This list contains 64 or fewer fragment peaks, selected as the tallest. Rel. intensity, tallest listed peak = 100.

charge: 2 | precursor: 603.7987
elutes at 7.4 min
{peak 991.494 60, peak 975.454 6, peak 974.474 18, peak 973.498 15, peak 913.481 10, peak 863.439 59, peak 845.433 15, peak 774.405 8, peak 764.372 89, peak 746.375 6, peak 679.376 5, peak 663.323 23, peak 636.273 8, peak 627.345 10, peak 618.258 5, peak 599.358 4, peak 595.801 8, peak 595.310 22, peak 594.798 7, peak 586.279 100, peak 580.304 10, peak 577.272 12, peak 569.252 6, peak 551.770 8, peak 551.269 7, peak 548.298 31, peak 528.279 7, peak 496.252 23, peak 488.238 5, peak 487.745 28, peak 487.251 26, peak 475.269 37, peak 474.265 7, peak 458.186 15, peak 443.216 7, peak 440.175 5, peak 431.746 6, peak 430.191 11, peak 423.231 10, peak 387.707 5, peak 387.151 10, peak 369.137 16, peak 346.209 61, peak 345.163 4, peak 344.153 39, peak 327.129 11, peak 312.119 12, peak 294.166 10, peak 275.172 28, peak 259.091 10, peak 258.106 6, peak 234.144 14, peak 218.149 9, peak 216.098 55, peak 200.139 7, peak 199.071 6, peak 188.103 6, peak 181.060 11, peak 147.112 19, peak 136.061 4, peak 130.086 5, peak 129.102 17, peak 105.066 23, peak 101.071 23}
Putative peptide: SQQVTDAC[Propionamide]RK - 0.70
Fragment ions: 101.07: imm Q; 129.10: y1-H2O+; 130.09: y1-NH3+; 147.11: y1+; 188.10: a2+; 199.07: b2-NH3+; 216.10: b2+; 327.13: b3-NH3+; 344.15: b3+; 443.22: b4+; 487.25: y8-H2O++; 487.75: y8-NH3++; 496.25: y8++; 548.30: y4+; 551.27: y9-H2O++; 551.77: y9-NH3++; 594.80: precursor-H2O++; 663.32: y5+; 764.37: y6+; 845.43: y7-H2O+; 863.44: y7+; 973.50: y8-H2O+; 974.47: y8-NH3+; 991.49: y8+

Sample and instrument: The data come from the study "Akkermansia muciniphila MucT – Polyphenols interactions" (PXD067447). The specimen is from Akkermansia muciniphila ATCC BAA-835. Conditions of this sample: strain: MucT (ATCC BAA-835); material: cells; medium: basal medium; treatment: vehicle control; time: 21 h. The protein sample was treated with trypsin for digestion. MS instrument: Orbitrap Exploris 480 | fragmentation: HCD.